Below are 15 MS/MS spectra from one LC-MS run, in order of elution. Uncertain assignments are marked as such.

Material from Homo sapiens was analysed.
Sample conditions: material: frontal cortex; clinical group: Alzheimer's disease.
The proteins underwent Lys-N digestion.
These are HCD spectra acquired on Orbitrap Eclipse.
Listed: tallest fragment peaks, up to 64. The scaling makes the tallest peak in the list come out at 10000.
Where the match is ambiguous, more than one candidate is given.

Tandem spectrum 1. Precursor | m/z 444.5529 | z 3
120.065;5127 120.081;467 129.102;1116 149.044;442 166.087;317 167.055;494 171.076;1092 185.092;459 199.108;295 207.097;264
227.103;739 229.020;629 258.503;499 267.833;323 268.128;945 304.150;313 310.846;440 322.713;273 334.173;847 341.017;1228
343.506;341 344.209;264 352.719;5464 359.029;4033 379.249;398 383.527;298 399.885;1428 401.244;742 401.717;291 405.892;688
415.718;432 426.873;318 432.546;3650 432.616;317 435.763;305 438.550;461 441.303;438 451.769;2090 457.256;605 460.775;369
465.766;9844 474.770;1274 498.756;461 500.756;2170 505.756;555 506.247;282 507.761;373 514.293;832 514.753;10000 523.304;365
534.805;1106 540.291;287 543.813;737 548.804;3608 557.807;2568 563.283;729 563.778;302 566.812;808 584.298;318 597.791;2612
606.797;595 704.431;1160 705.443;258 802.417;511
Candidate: KRRPPS(ph)PEPST (98%)
Neutral mass: 1330.637 Da
Identified fragments: [(120.065, "y1"), (207.097, "y2"), (304.150, "y3"), (441.303, "b3"), (514.753, "b8(2+)"), (563.283, "b9(2+)"), (606.797, "b10(2+)"), (704.431, "b6-98"), (352.719, "b6-98(2+)"), (401.244, "b7-98(2+)"), (465.766, "b8-98(2+)"), (506.247, "b8-17(2+)"), (514.293, "b9-98(2+)"), (557.807, "b10-98(2+)"), (597.791, "b10-18(2+)"), (438.550, "precursor-18(3+)"), (185.092, "int. PS"), (199.108, "int. PE-28"), (227.103, "int. PE")]

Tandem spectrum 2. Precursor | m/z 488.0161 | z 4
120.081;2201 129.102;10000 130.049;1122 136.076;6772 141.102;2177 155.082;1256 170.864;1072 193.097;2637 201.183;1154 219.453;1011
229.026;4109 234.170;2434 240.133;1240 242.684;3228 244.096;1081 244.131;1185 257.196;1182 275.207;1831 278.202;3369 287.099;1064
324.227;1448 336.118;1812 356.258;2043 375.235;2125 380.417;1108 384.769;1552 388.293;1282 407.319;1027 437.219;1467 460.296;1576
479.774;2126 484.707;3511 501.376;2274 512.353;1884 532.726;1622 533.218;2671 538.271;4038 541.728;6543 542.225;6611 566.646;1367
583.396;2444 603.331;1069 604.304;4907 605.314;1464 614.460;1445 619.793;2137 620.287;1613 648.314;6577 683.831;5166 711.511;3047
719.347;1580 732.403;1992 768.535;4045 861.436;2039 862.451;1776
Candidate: KKALAAAGYDVEKNN(deam)SRI (65%) or KKALAAAGYDVEKN(deam)NSRI (35%)
Positional isomers that this scan does not fully resolve.
Neutral mass: 1948.035 Da
Identified fragments (first sequence): [(375.235, "y3"), (604.304, "y5"), (732.403, "y6"), (861.436, "y7"), (538.271, "y9(2+)"), (619.793, "y10(2+)"), (648.314, "y11(2+)"), (683.831, "y12(2+)"), (719.347, "y13(2+)"), (257.196, "b2"), (129.102, "b2(2+)"), (512.353, "b5"), (583.396, "b6"), (336.118, "int. GYD"), (136.076, "immonium Y")]

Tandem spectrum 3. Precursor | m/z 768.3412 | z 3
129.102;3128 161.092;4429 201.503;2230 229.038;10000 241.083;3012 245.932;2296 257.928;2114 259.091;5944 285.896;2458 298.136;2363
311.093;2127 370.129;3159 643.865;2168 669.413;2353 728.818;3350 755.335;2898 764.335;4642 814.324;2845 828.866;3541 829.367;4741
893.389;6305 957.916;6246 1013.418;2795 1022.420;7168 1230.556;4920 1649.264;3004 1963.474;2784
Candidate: no peptide assigned
Neutral mass: 2302.002 Da

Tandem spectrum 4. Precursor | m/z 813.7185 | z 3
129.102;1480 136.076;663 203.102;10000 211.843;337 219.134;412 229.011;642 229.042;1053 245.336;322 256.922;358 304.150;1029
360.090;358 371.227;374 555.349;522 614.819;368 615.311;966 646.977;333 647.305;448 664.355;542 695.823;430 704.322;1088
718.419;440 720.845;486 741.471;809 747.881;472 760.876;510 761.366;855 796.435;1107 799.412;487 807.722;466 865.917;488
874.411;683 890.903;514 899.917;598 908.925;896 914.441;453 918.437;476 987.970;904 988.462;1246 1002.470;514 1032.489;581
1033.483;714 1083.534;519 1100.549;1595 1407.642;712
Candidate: KLEAIEDDSVKETDSSSASAATPS selected as M+1 (90%)
Neutral mass: 2438.134 Da (M+1 peak)
Identified fragments: [(203.102, "y2"), (304.150, "y3"), (371.227, "b3"), (555.349, "b5"), (799.412, "b7"), (914.441, "b8"), (1100.549, "b10"), (614.819, "b11(2+)"), (874.411, "b16(2+)"), (1032.489, "b20(2+)"), (1083.534, "b10-17"), (908.925, "b17-18(2+)"), (987.970, "b19-18(2+)"), (988.462, "b19-17(2+)")]

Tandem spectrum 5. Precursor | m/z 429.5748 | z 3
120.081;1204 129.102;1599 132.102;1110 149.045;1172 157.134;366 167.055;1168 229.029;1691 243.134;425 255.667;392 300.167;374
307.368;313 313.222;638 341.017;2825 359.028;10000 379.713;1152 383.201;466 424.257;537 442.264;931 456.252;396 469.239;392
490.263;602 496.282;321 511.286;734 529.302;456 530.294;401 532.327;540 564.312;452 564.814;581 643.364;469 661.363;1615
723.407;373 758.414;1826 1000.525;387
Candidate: KALESPERPFL (99%)
Neutral mass: 1285.703 Da
Identified fragments: [(132.102, "y1"), (532.327, "y4"), (661.363, "y5"), (758.414, "y6"), (379.713, "y6(2+)"), (313.222, "b3"), (442.264, "b4"), (529.302, "b5"), (456.252, "b8(2+)"), (643.364, "y5-18"), (424.257, "b4-18"), (511.286, "b5-18"), (383.201, "int. PER"), (120.081, "immonium F")]

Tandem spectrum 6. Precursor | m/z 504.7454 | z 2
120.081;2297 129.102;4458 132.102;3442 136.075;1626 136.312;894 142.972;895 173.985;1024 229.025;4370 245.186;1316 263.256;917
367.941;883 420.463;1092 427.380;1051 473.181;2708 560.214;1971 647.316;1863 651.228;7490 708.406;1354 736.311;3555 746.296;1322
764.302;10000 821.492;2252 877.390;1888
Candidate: KSC(cam)N(deam)C(cam)LLL (80%)
Neutral mass: 1007.476 Da
Identified fragments: [(132.102, "y1"), (245.186, "y2"), (651.228, "b5"), (764.302, "b6"), (877.390, "b7"), (473.181, "b4-18"), (746.296, "b6-18"), (736.311, "a6")]

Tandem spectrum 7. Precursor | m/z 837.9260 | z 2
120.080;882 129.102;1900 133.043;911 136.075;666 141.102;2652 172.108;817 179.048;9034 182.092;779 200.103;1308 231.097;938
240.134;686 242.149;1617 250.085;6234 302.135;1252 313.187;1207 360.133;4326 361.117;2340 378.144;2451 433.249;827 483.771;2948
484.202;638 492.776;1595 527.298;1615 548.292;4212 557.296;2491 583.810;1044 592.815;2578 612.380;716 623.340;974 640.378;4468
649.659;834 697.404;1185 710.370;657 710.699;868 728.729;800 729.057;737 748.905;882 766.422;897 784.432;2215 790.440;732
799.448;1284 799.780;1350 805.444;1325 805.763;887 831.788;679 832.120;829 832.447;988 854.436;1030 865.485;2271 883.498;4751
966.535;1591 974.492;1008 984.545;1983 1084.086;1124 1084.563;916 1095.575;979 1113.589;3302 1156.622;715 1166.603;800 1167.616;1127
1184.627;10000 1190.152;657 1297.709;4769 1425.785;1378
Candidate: none found
Neutral mass: 1673.837 Da

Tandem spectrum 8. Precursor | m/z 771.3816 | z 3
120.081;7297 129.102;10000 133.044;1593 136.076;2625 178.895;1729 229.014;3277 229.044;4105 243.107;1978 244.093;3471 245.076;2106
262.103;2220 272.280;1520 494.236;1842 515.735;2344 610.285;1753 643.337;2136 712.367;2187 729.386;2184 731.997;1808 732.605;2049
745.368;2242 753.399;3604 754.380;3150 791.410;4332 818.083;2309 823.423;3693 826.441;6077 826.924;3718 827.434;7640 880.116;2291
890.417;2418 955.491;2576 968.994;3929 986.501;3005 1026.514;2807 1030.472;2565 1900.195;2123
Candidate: KQTIGN(deam)SC(cam)GTIGLIHAVANNQD (70%) or KQ(deam)TIGNSC(cam)GTIGLIHAVANNQD (20%)
Positional isomers that this scan does not fully resolve.
Neutral mass: 2311.123 Da
Identified fragments (first sequence): [(262.103, "y2"), (643.337, "b6"), (890.417, "b8"), (791.410, "b15(2+)"), (826.924, "b16(2+)"), (968.994, "b19(2+)"), (244.093, "y2-18"), (245.076, "y2-17"), (120.081, "b2-18(2+)"), (712.367, "b7-18"), (1030.472, "b10-18"), (515.735, "b10-18(2+)"), (133.044, "immonium C(cam)")]

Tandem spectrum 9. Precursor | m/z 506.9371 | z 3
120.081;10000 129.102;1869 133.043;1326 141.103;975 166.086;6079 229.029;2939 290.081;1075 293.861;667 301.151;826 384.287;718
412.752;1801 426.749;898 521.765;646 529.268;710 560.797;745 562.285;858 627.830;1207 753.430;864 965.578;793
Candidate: KD(cam)PNKLVLC(cam)EVF (55%) or (cam)-KDPNKLVLC(cam)EVF (10%)
Positional isomers that this scan does not fully resolve.
Neutral mass: 1517.789 Da
Identified fragments (first sequence): [(166.086, "y1"), (301.151, "b2"), (753.430, "b6"), (426.749, "b7(2+)"), (965.578, "b8"), (627.830, "b10(2+)"), (290.081, "int. C(cam)E"), (120.081, "immonium F"), (133.043, "immonium C(cam)")]

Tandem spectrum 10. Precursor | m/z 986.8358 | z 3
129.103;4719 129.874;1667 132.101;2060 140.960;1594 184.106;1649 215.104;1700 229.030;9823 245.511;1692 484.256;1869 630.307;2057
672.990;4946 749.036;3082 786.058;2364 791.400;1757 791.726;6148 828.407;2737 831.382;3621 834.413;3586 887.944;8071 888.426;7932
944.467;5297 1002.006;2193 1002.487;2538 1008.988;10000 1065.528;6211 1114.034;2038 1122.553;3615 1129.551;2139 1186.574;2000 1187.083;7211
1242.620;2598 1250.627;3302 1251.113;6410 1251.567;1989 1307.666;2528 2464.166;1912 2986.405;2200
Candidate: KNPPSARN(deam)GGHETDAQILELNQQLVDL (70%) or KN(deam)PPSARNGGHETDAQILELNQQLVDL (15%)
Positional isomers that this scan does not fully resolve.
Neutral mass: 2957.486 Da
Identified fragments (first sequence): [(132.101, "y1"), (831.382, "b16(2+)"), (944.467, "b18(2+)"), (1008.988, "b19(2+)"), (1065.528, "b20(2+)"), (1122.553, "b21(2+)"), (1186.574, "b22(2+)"), (1114.034, "b21-17(2+)")]

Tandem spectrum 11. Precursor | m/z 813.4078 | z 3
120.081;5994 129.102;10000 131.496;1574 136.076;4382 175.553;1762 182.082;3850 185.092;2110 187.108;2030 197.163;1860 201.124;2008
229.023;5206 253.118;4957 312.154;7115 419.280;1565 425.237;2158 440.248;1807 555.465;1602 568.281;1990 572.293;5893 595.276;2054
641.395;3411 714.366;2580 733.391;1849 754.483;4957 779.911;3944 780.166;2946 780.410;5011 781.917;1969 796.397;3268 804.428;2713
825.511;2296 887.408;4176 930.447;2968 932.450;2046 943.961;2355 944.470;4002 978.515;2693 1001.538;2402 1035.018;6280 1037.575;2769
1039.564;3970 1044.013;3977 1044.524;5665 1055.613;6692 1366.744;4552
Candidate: KSVTEQGAELSN(deam)EERNLLSVAY (45%) or KSVTEQGAELSNEERN(deam)LLSVAY (30%)
Positional isomers that this scan does not fully resolve.
Neutral mass: 2437.202 Da
Identified fragments (first sequence): [(182.082, "y1"), (253.118, "y2"), (930.447, "b9"), (887.408, "b16(2+)"), (943.961, "b17(2+)"), (1044.013, "b19(2+)"), (1035.018, "b19-18(2+)"), (136.076, "immonium Y"), (944.470, "b17(2+) iso1")]

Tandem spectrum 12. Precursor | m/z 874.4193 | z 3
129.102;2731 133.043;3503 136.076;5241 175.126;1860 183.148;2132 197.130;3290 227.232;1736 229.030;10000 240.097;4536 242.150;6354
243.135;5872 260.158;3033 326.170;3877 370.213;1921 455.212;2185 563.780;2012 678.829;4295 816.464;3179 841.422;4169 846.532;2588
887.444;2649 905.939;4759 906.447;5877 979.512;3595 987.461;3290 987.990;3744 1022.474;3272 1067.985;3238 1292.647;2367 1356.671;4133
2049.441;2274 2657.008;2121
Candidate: KRGFEVVYM(ox)TEPIDEYC(cam)VQQL selected as M+1 (90%)
Neutral mass: 2620.236 Da (M+1 peak)
Identified fragments: [(260.158, "y2"), (816.464, "b7"), (979.512, "b8"), (563.780, "b9(2+)"), (1356.671, "b11"), (678.829, "b11(2+)"), (841.422, "b14(2+)"), (905.939, "b15(2+)"), (987.461, "b16(2+)"), (242.150, "y2-18"), (243.135, "y2-17"), (1292.647, "b11-64"), (326.170, "int. PID"), (455.212, "int. EPID"), (133.043, "immonium C(cam)"), (136.076, "immonium Y"), (906.447, "b15(2+) iso1")]

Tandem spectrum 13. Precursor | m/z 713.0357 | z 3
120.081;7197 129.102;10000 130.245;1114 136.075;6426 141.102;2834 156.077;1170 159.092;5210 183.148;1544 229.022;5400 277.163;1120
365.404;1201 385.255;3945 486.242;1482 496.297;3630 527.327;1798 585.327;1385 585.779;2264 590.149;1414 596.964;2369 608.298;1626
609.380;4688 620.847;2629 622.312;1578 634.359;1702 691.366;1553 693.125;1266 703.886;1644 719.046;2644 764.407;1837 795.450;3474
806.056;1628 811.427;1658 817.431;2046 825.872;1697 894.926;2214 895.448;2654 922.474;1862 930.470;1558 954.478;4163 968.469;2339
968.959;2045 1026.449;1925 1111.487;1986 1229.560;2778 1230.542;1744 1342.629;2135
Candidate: KEVLLDEDDD(cam)LWIALRH (5%) or KEVLLDED(cam)DDLWIALRH (5%) or KEVLLDEDD(cam)DLWIALRH (5%) or KE(cam)VLLDEDDDLWIALRH (5%)
Positional isomers that this scan does not fully resolve.
Neutral mass: 2136.085 Da
Identified fragments (first sequence): [(156.077, "y1"), (496.297, "y4"), (609.380, "y5"), (795.450, "y6"), (1229.560, "b10"), (1342.629, "b11"), (159.092, "immonium W")]

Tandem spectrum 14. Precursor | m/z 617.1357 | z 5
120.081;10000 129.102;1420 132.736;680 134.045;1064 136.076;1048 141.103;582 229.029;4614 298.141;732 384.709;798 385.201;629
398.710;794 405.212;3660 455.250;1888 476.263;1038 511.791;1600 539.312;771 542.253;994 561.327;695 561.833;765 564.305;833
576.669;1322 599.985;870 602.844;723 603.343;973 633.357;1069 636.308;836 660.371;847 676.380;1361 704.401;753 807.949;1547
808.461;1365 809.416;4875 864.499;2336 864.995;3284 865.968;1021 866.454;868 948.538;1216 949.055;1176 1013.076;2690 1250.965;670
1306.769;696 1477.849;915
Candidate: KLLSH(cam)C(cam)LLVTLAAHLPAEFTPAVHASLD (35%)
Neutral mass: 3080.642 Da
Identified fragments: [(134.045, "y1"), (542.253, "y5"), (809.416, "y8"), (405.212, "y8(2+)"), (398.710, "b6(2+)"), (455.250, "b7(2+)"), (511.791, "b8(2+)"), (561.327, "b9(2+)"), (1477.849, "b13"), (807.949, "b14(2+)"), (864.499, "b15(2+)"), (576.669, "b15(3+)"), (948.538, "b17(2+)"), (1013.076, "b18(2+)"), (602.844, "b10-18(2+)"), (603.343, "b10-17(2+)"), (120.081, "immonium F"), (561.833, "b9(2+) iso1"), (864.995, "b15(2+) iso1")]

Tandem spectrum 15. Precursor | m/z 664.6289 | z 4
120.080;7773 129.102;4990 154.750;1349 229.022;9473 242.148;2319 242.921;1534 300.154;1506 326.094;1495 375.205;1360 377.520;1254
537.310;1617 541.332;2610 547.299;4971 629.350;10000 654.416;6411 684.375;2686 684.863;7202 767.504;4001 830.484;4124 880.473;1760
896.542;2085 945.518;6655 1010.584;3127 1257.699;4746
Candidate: KLIDALIENFLQPSKN(deam)GLIWRSV (90%)
Neutral mass: 2654.486 Da
Identified fragments: [(547.299, "y4"), (830.484, "y7"), (945.518, "y8"), (537.310, "y9(2+)"), (1257.699, "y11"), (629.350, "y11(2+)"), (880.473, "y15(2+)"), (541.332, "b5"), (654.416, "b6"), (767.504, "b7"), (896.542, "b8"), (1010.584, "b9"), (684.375, "y12-18(2+)"), (684.863, "y12-17(2+)"), (242.148, "int. LQ"), (300.154, "int. IDA"), (120.080, "immonium F")]